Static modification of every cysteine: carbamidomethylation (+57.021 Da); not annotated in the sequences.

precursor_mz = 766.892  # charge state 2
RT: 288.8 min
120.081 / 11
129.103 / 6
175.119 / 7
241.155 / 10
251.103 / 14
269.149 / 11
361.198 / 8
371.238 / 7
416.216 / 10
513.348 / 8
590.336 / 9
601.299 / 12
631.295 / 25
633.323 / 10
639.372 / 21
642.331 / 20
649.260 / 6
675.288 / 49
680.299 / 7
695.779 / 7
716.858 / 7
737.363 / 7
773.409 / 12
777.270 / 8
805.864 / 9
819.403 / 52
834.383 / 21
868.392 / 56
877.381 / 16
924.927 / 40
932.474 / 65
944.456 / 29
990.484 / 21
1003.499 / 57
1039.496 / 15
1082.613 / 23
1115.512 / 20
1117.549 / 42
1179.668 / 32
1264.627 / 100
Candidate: [+26.0157]-LEFNALWEESLR
ID confidence: 85%
Alternatives: nothing close
Modifications: an acetaldehyde adduct on the N-terminus; Monoisotopic mass: 1531.7671 Da; Intensity explained: 37%; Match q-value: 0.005
Annotation: 120.081 imm(F), 175.119 y1, 241.155 a2, 269.149 b2, 416.216 b3, 601.299 b5, 633.323 y5, 819.403 y6, 932.474 y7, 1117.549 y9, 1264.627 y10

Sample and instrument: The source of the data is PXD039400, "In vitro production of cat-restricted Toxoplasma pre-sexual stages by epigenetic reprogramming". Species in the dataset: Homo sapiens and Toxoplasma gondii RH. Conditions of this sample: strain: RH AP2XII-1 mAID / AP2XI-2 mAID; material: infected human foreskin fibroblast cells; genotype: AP2XII-1 and AP2XI-2 conditional double knockdown (auxin-inducible degron); treatment: indole-3-acetic acid (AP2 depletion); time: 48 h; medium: DMEM with 10% fetal bovine serum. Proteins were digested with trypsin. Instrument for these spectra: Q Exactive HF.